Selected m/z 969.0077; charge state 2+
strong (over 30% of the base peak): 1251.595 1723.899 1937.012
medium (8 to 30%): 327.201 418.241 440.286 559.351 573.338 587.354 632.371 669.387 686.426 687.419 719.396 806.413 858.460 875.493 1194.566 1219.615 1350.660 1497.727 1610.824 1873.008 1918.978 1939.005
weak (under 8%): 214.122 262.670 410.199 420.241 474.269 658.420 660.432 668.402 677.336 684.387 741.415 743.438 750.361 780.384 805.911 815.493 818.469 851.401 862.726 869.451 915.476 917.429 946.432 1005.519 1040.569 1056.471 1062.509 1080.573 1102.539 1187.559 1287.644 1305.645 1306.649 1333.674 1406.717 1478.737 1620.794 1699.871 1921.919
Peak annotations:
ion	m/z
y4	418.241
y6	632.371
y7	719.396
y8	818.469
y9	875.493
y12	1194.566
y13	1251.595
y14	1350.660
y15	1497.727
y16	1610.824
y16^2	805.911
y17	1723.899
b2	214.122
b3	327.201
b4	440.286
b5	587.354
b6	686.426
b7	743.438
b8	858.460
b9	915.476
b10	1062.509
b13	1305.645
b6-18	668.402
b6-17	669.387
b13-18	1287.644
precursor	1937.012
b13 isotope	1306.649
Ranked matches:
* NVILFVGDGM(ox)GVSTLTAAR	75%
* something else	25%
Observed mass: 1936.001 Da

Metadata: Enzyme used for proteolysis: trypsin. The mass spectrometer used for acquisition was timsTOF Pro.